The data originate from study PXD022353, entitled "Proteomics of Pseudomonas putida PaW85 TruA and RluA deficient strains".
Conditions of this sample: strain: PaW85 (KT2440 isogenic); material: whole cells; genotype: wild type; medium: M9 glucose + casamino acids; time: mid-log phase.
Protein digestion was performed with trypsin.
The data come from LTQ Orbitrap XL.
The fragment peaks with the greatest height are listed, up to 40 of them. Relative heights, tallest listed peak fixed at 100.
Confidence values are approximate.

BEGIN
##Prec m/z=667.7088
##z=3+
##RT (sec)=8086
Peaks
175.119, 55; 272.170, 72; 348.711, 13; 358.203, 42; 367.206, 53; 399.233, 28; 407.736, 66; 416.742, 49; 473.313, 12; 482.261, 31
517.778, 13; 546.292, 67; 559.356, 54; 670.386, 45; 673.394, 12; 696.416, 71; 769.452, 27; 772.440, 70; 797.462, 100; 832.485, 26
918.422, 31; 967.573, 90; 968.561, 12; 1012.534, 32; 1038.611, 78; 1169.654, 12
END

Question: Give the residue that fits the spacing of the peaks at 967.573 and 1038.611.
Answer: Subtraction gives 71.038, which matches the residue mass of alanine (A) (71.037).

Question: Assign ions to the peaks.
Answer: 175.119 -> y1 +R, 559.356 -> y5, 696.416 -> y6 +H, 348.711 -> y6^2+, 797.462 -> y7 +T, 399.233 -> y7^2+, 967.573 -> y9 +GI, 1038.611 -> y10 +A, 1169.654 -> y11 +M, 367.206 -> b7^2+, 832.485 -> b8 +V, 416.742 -> b8^2+, 482.261 -> b9^2+ +M, 517.778 -> b10^2+ +A, 546.292 -> b11^2+ +G, 358.203 -> b7-18^2+, 407.736 -> b8-18^2+

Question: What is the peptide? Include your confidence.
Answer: HRGPVVSVMAGITHATLVR
Match confidence: 99%

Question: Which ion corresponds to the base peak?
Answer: Peak m/z 797.462 -> y7: the last 7 residues (THATLVR), charge 1+.